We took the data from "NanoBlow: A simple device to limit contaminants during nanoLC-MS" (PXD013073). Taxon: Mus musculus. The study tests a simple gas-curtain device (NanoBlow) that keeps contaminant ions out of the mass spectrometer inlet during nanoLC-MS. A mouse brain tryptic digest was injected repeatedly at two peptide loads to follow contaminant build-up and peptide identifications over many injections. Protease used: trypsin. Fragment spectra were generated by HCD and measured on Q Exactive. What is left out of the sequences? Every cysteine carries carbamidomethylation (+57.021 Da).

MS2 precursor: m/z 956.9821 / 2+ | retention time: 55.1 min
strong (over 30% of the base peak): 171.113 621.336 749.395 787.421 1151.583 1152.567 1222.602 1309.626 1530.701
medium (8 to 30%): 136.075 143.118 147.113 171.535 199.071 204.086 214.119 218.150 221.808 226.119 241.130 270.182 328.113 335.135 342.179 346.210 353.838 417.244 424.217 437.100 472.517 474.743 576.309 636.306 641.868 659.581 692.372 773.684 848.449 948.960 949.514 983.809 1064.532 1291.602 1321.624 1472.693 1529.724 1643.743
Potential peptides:
1) AVVNGYSASDTVGAGFAQAK (confident)
Calculated mass: 1911.9327 Da; Precursor mass error: +8.9 ppm; Explained intensity: 65%; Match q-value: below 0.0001; Neutral mass: 1911.950 Da; Order taken from the database: A1-V2, G15-F16
Identified fragments: {"Y immonium": 136.075, "a2": 143.118, "y1": 147.113, "b2": 171.113, "int(VN)": 214.119, "y2": 218.150, "b3": 270.182, "int(NGY)": 335.135, "y3": 346.210, "y4": 417.244, "b5-NH3": 424.217, "y6": 621.336, "y7": 692.372, "y8": 749.395, "y9": 848.449, "y10": 949.514, "y11": 1064.532, "y12": 1151.583, "y13": 1222.602, "y14-H2O": 1291.602, "y14": 1309.626, "y15": 1472.693, "y16": 1529.724, "y17": 1643.743}